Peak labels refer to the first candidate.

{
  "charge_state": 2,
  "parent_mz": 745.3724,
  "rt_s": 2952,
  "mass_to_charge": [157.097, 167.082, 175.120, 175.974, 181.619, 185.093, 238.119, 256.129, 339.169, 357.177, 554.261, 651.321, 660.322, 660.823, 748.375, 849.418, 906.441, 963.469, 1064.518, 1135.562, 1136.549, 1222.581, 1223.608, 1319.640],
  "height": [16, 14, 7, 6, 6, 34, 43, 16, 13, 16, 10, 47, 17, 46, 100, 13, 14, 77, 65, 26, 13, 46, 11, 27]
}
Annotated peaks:
  748.375 y6
  963.469 y9
  1064.518 y10
  651.321 y5
  1222.581 y12
  238.119 internal-PSA-H2O
  185.093 internal-PS
  1319.640 y13
  1135.562 y11
  660.322 y13++
  357.177 internal-PSAT
  157.097 internal-PS-CO
  256.129 internal-PSA
  906.441 y8
  167.082 internal-PS-H2O
  849.418 y7
  175.120 y1
Best candidate: GIPSATGGTPSNFQR
Confidence in the match: 99%
Calculated mass: 1488.7321 Da
Mass error: -1.2 ppm
Explained intensity: 85%
Backbone bonds with an ion: 10 of 14
Source protein: MSP domain-containing protein (THAPSDRAFT_21060, B8BSB8)
Residues: 193-207

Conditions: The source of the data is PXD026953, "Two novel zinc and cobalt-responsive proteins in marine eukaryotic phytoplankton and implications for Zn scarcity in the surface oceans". Experimental condition: organism: Thalassiosira pseudonana; strain: CCMP1335; material: whole cells; treatment: cobalt added (no zinc); time: log phase; medium: EDTA-buffered trace metal seawater medium. Digestion enzyme: trypsin. MS used: Q Exactive.